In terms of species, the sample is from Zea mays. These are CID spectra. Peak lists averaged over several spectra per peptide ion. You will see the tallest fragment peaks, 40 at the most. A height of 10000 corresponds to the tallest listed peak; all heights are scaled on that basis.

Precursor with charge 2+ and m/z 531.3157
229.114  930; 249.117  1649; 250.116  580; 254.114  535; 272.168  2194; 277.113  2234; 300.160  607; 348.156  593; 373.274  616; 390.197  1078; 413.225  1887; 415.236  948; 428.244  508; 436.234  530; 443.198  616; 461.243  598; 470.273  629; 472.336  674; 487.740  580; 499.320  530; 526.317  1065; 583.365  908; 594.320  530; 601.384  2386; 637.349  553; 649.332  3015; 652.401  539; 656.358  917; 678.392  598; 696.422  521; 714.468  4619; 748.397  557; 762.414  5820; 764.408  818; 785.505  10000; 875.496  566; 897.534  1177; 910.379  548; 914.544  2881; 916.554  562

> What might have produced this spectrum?
FEALEVILK
Certainty: confident

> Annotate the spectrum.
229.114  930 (int(EV)); 249.117  1649 (a2); 250.116  580 (a2 M+1); 254.114  535 (?); 272.168  2194 (?); 277.113  2234 (b2); 300.160  607 (?); 348.156  593 (b3); 373.274  616 (y3); 390.197  1078 (?); 413.225  1887 (?); 415.236  948 (?); 428.244  508 (?); 436.234  530 (?); 443.198  616 (?); 461.243  598 (b4); 470.273  629 (?); 472.336  674 (y4); 487.740  580 (?); 499.320  530 (?); 526.317  1065 (?); 583.365  908 (y5-H2O); 594.320  530 (?); 601.384  2386 (y5); 637.349  553 (?); 649.332  3015 (?); 652.401  539 (?); 656.358  917 (?); 678.392  598 (?); 696.422  521 (?); 714.468  4619 (y6); 748.397  557 (?); 762.414  5820 (?); 764.408  818 (?); 785.505  10000 (y7); 875.496  566 (?); 897.534  1177 (y8-NH3); 910.379  548 (?); 914.544  2881 (y8); 916.554  562 (?)